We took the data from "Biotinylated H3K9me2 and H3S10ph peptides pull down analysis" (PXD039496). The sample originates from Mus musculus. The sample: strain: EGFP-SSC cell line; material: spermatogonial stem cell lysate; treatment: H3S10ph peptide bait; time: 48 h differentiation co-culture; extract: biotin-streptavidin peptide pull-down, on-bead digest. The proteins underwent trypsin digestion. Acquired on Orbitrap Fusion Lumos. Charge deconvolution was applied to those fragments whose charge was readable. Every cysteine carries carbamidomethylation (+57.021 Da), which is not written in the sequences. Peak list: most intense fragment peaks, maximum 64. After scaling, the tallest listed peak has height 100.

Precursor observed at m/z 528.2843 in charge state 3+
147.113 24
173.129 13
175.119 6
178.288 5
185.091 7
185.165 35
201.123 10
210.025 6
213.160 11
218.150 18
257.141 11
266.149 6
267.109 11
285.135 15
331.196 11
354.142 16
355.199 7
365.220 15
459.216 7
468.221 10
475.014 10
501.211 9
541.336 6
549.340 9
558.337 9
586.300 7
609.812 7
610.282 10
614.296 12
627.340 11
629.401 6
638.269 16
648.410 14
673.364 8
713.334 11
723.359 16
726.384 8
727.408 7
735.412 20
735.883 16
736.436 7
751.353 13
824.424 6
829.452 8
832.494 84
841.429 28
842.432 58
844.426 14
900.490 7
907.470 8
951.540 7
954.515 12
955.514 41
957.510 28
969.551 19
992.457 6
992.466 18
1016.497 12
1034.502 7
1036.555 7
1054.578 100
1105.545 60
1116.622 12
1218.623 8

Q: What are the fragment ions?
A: 147.11 (y1), 173.13 (a2), 201.12 (b2), 218.15 (y2), 354.14 (int. SEH), 355.20 (int. PSVA), 365.22 (y3), 459.22 (b8-18^2), 468.22 (b8^2), 501.21 (int. SEHF), 549.34 (y5), 586.30 (a5), 609.81 (b11^2), 614.30 (b5), 627.34 (y11^2), 648.41 (y6), 723.36 (a6), 726.38 (y13-18^2), 751.35 (b6), 832.49 (y8), 951.54 (y9-18), 969.55 (y9), 1016.50 (b9-18), 1034.50 (b9), 1105.55 (b10), 1116.62 (y10), 1218.62 (b11)

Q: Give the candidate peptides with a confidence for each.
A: LSEHFHPSVALFAK
Estimated confidence: high, 99%

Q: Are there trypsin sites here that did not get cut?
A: No missed sites.

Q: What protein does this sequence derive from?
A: CCAAT/enhancer-binding protein zeta (Cebpz, P53569), residues 720 to 733.

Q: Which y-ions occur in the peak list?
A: y1, y2, y3, y5, y6, y8, y9, y10 and y11.